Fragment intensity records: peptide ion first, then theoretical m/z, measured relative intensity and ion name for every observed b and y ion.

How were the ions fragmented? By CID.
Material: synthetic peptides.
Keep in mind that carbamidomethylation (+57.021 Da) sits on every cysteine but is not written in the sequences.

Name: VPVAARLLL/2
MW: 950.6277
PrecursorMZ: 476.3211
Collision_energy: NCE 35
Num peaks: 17
197.128 11 b2
245.186 1 y2
296.197 7 b3
354.232 3 b7^2
367.234 6 b4
378.261 6 y7^2
410.774 37 b8^2
426.787 100 y8^2
438.271 2 b5
514.371 2 y4
585.408 11 y5
594.372 2 b6
656.445 28 y6
707.456 4 b7
755.514 25 y7
820.540 4 b8
852.567 3 y8

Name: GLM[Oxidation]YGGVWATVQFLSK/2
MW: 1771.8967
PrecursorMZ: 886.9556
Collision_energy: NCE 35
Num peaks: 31
318.148 6 b3
347.229 5 y3
481.212 2 b4
494.297 17 y4
538.233 7 b5
540.298 2 y9^2
589.832 2 y10^2
595.254 8 b6
618.343 1 y11^2
622.356 23 y5
646.854 2 y12^2
694.323 46 b7
721.424 17 y6
728.385 5 y13^2
801.903 39 y14^2
822.472 41 y7
858.445 3 y15^2
880.402 5 b8
893.509 37 y8
951.439 22 b9
1052.487 8 b10
1079.588 100 y9
1151.555 14 b11
1178.657 14 y10
1235.678 19 y11
1279.614 11 b12
1292.700 18 y12
1426.682 6 b13
1455.763 18 y13
1539.766 11 b14
1626.798 6 b15

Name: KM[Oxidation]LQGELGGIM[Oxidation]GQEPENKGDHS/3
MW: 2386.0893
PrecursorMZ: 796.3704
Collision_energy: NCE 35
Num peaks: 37
243.109 4 y2
389.222 8 b3
415.157 8 y4
442.199 25 y8^2
517.280 8 b4
522.281 4 b10^2
543.252 8 y5
595.799 8 b11^2
599.260 12 y11^2
624.310 4 b12^2
657.295 17 y6
672.778 17 y12^2
688.339 21 b13^2
703.344 25 b6
729.320 17 y13^2
752.860 58 b14^2
757.831 12 y14^2
786.338 17 y7
816.428 12 b7
842.883 25 y16^2
865.908 21 b16^2
873.450 8 b8
883.390 100 y8
907.405 8 y17^2
930.471 12 b9
935.915 50 y18^2
999.945 12 y19^2
1012.433 17 y9
1015.488 12 b19^2
1043.555 21 b10
1056.487 54 y20^2
1073.001 54 b20^2
1130.004 71 y21^2
1190.591 4 b11
1197.513 17 y11
1344.548 8 y12
1504.713 8 b14

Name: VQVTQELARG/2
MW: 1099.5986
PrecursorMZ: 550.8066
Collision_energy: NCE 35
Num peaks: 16
228.134 31 b2
232.140 7 y2
303.178 11 y3
327.203 15 b3
416.262 9 y4
428.250 6 b4
437.243 3 y8^2
501.272 6 y9^2
513.291 100 b9^2
545.304 6 y5
673.363 15 y6
685.352 5 b6
774.410 53 y7
798.436 11 b7
869.473 8 b8
873.479 87 y8

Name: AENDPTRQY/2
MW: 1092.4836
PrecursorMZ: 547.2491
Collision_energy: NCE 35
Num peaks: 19
182.081 10 y1
201.087 17 b2
310.140 27 y2
315.130 7 b3
332.674 6 y5^2
392.683 3 b7^2
430.157 55 b4
447.209 26 y7^2
456.712 51 b8^2
466.241 14 y3
511.731 3 y8^2
527.210 1 b5
567.289 5 y4
628.257 7 b6
664.341 100 y5
779.368 19 y6
784.358 71 b7
893.411 32 y7
912.417 25 b8

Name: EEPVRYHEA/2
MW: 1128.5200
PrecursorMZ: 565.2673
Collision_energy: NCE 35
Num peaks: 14
219.098 3 y2
259.092 5 b2
338.164 1 y5^2
356.145 4 b3
436.225 100 y7^2
456.222 13 b7^2
500.746 13 y8^2
519.220 5 y4
520.743 55 b8^2
611.315 5 b5
675.321 6 y5
774.378 6 b6
871.442 35 y7
911.437 11 b7

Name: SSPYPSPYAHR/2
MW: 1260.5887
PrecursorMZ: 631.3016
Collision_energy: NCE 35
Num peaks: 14
272.124 1 b3
312.178 1 y2
414.212 15 y7^2
435.187 7 b4
495.743 2 y8^2
544.270 100 y9^2
546.278 2 y4
587.786 3 y10^2
619.272 3 b6
643.331 7 y5
730.363 4 y6
827.416 75 y7
990.479 3 y8
1087.484 3 b10